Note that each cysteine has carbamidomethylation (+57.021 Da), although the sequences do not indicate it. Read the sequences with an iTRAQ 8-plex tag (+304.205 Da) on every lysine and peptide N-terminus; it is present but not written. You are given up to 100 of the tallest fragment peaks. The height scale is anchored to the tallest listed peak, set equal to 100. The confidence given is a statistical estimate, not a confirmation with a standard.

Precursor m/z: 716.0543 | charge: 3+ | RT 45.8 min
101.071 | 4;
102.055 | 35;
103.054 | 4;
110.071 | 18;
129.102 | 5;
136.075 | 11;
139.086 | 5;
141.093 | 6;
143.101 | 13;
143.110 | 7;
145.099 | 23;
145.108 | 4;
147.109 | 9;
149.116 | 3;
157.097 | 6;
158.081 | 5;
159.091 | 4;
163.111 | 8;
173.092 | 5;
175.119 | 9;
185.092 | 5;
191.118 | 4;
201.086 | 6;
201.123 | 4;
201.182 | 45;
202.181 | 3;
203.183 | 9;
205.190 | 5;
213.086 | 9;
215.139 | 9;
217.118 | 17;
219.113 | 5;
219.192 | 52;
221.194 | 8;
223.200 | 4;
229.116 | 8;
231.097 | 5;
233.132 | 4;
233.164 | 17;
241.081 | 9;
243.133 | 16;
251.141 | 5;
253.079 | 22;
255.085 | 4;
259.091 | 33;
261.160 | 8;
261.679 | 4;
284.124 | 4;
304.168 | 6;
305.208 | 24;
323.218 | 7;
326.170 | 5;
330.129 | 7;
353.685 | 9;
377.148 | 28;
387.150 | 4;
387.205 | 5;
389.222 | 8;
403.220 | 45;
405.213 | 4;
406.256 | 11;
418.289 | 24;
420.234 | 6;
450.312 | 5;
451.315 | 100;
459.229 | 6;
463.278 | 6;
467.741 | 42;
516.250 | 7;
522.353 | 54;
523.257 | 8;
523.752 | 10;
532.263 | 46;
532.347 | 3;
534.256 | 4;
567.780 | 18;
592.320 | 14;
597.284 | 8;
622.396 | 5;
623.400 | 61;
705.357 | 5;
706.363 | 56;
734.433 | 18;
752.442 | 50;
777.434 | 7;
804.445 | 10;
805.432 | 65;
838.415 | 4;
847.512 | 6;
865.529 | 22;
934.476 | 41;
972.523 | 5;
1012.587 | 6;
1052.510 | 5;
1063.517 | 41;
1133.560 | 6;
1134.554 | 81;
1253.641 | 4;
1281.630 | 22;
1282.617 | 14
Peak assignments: E immonium 102.055; int TA 173.092; int AF-CO 191.118; int EA 201.086; int VE-CO 201.123; int ET-H2O 213.086; int LE-CO 215.139; int AF 219.113; int VE 229.116; int ET 231.097; int FL-CO 233.164; int EE-H2O 241.081; int LE 243.133; int EE 259.091; int FL 261.160; y2++ 261.679; int EEA 330.129; b1 406.256; y1 451.315; b2 463.278; y2 522.353; b3 592.320; y3 623.400; b4 706.363; y4-H2O 734.433; y4 752.442; a5 777.434; b5 805.432; y5-H2O 847.512; y5 865.529; b6 934.476; y6 1012.587; b7 1063.517; b8 1134.554; b9 1281.630
Peptide call: TGENVEEAFLETAK
ID confidence: secure
Alternative assignments: none in contention
Modified residues: only the fixed ones
Calculated mass: 2145.1415 Da
Error: -0.2 ppm
Bond coverage: 13 of 13
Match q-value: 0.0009
Measured neutral mass: 2145.141 Da
Order not shown by the fragments: none

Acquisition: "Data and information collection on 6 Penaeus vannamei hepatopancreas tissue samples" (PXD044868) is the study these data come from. The sample originates from Penaeus vannamei. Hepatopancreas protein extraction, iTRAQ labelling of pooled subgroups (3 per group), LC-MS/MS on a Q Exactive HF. The sample: material: hepatopancreas; treatment: white spot syndrome virus infection; time: 12 h post infection. For digestion, trypsin was used. The mass spectrometer used for acquisition was Q Exactive HF.